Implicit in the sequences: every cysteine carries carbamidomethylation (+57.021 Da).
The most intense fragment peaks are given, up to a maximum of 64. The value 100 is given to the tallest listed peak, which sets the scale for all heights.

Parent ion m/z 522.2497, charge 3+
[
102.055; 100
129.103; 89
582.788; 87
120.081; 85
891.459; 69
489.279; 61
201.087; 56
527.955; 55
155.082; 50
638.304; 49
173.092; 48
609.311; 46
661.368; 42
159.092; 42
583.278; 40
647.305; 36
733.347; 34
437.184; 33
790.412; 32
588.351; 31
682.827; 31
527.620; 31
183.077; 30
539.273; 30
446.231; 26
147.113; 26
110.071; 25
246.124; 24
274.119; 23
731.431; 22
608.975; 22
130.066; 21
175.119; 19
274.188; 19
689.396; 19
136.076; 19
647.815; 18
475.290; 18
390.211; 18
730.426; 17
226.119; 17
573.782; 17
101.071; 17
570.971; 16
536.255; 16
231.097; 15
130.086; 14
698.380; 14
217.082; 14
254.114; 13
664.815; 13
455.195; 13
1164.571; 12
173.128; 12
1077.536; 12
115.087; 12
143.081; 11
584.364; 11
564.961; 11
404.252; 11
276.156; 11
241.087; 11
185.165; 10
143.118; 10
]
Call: EAAESWTEWAKEK (confidence 99%)
Modified residues: none; Molecular formula: C70H101N17O24; Monoisotopic mass: 1563.7205 Da; Matched intensity: 55%; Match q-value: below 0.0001; Stretches of unproven order: E1-A2
Explained peaks: 102.055 [a1]; 115.087 [int. AA-CO]; 129.103 [y1-H2O]; 130.066 [y2-NH3++]; 130.086 [y1-NH3]; 143.081 [int. AA]; 147.113 [y1]; 159.092 [imm W]; 173.092 [a2]; 183.077 [b2-H2O]; 201.087 [b2]; 217.082 [int. ES]; 231.097 [int. TE]; 246.124 [int. SW-CO]; 254.114 [b3-H2O]; 274.119 [int. SW]; 276.156 [y2]; 404.252 [y3]; 446.231 [y7++]; 475.290 [y4]; 539.273 [y8++]; 573.782 [y9-H2O++]; 582.788 [y9++]; 638.304 [y10-H2O++]; 647.305 [y10++]; 661.368 [y5]; 682.827 [y11++]; 790.412 [y6]; 891.459 [y7]; 1077.536 [y8]; 1164.571 [y9]

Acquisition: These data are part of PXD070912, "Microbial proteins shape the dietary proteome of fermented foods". Recorded for this sample: material: tempeh; extract: SDS lysate, S-Trap tryptic peptides. Proteolytic enzyme: trypsin. Fragment spectra were generated by HCD and measured on Orbitrap Exploris 480.